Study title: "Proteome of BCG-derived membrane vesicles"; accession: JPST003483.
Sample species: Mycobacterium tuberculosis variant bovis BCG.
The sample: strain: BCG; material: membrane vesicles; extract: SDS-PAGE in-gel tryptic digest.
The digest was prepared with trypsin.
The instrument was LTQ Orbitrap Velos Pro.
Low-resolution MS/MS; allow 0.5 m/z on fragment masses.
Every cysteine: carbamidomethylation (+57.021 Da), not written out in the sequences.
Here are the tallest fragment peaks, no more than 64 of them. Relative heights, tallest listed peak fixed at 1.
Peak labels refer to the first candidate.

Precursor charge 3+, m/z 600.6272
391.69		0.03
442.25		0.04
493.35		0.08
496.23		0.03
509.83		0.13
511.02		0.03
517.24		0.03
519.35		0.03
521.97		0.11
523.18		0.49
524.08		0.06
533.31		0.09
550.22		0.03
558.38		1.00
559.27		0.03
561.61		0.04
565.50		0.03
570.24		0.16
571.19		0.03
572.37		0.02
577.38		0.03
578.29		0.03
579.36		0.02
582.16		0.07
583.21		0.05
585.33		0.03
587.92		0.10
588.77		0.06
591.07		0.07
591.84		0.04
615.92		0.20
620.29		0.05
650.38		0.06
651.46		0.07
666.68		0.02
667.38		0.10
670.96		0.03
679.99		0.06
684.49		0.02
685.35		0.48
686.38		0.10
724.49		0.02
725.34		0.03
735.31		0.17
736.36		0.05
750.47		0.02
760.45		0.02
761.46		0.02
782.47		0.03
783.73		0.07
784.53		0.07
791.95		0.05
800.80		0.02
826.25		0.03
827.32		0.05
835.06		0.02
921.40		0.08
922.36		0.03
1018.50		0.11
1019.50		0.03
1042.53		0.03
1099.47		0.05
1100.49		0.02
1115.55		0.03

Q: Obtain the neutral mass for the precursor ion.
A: It is 1798.860 Da, since (m/z − 1.00728) × 3 gives that value.

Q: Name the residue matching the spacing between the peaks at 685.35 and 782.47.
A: Here the gap is 97.12, a match for proline (P) with its residue mass of 97.05.

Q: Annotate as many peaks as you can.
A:
| m/z | ion |
|---|---|
| 558.38 | y9++ |
| 685.35 | b7 |
| 615.92 | y10++ |
| 735.31 | y6 |
| 570.24 | b6 |
| 509.83 | y8++ |
| 1018.50 | y8 |
| 667.38 | b7-H2O |
| 686.38 | b7 isotope |
| 533.31 | b10++ |
| 921.40 | y7 |
| 620.29 | y5 |
| 1019.50 | y8 isotope |
| 571.19 | b6 isotope |
| 922.36 | y7 isotope |
| 782.47 | b8 |
| 391.69 | b8++ |
| 1115.55 | y9 |

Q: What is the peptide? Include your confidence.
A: AKELGADPPWDCELAK, confident, 99%

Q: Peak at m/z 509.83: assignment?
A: It is y8++ at m/z 509.83: the last 8 residues (PWDCELAK), charge 2+.

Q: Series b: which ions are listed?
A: b6, b7, b8 and b10.

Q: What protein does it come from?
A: Putative isocitrate lyase subunit B (aceAb, O07717), residues 44 to 59.

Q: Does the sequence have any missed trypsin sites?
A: 1, on the C-terminal side of K2.